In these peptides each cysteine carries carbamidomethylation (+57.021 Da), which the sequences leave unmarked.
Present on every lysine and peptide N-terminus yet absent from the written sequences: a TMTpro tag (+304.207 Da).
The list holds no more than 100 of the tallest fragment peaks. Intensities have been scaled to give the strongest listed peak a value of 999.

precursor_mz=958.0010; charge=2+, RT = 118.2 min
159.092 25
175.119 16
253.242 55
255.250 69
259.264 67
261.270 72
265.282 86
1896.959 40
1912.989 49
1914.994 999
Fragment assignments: 175.119 y1 +R, 1914.994 p, 159.092 W immonium
Peptide: GTNNSSSISGVWVFR
Reliability: low, 60%
Lower-ranked matches: anything else, low, 40%
Precursor neutral mass: 1913.987 Da

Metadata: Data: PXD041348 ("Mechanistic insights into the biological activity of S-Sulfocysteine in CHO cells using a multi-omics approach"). Source species: Cricetulus griseus. Recorded for this sample: run type: fraction series; strain: CHO-K1 GS; material: cells; extract: tryptic peptides, high pH reversed-phase fraction; fraction: fraction 4. The protease used was trypsin. The experiment used timsTOF Pro as its mass spectrometer.